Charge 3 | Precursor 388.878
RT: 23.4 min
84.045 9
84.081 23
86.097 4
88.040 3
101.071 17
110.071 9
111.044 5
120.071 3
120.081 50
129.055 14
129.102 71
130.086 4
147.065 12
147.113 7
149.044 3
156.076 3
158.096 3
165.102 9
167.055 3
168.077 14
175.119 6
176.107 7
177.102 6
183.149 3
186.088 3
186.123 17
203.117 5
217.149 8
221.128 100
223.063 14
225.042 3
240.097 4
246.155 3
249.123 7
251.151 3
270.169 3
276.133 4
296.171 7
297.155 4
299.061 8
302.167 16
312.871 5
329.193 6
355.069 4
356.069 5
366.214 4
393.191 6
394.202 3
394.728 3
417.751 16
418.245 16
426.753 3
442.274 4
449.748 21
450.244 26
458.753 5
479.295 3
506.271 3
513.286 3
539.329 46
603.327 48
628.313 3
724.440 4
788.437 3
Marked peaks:
  175.119 y1 +R
  246.155 y2 +A
  393.191 y3 +M(+15.99)
  506.271 y4 +I
  603.327 y5 +P
  302.167 y5++
  366.214 y6++ +K
  788.437 y7 +G
  394.728 y7++
  458.753 y8++ +Q
  249.123 b2 +TF
  329.193 y3-CH4SO
  442.274 y4-CH4SO
  539.329 y5-CH4SO
  270.169 y5-CH4SO++
  724.440 y7-CH4SO
  426.753 y8-CH4SO++
  450.244 y8-NH3++
  221.128 a2
  84.045 immonium Q-NH3
  84.081 immonium K-NH3
  86.097 immonium L/I
  101.071 immonium Q
  120.081 immonium F
Candidate sequences: {"TFQGKPIM(+15.99)AR": "secure, 99%"}
Theoretical neutral mass: 1163.6121 Da
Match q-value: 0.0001
From protein: La-related protein 4 (Larp4, Q8BWW4)
Species: Mus musculus
Residues whose order the peaks leave open: T1-F2

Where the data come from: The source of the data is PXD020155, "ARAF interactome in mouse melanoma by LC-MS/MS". Sample organism: Mus musculus. Recorded for this sample: strain: NRAS-mutated mouse melanoma cells; material: cultured melanoma cells; medium: HAM F-12 with 10% fetal bovine serum; extract: anti-ARAF immunoprecipitation, on-bead tryptic digest. The digesting enzyme was trypsin. Peptides were fragmented with HCD and the spectra were recorded on Q Exactive HF-X.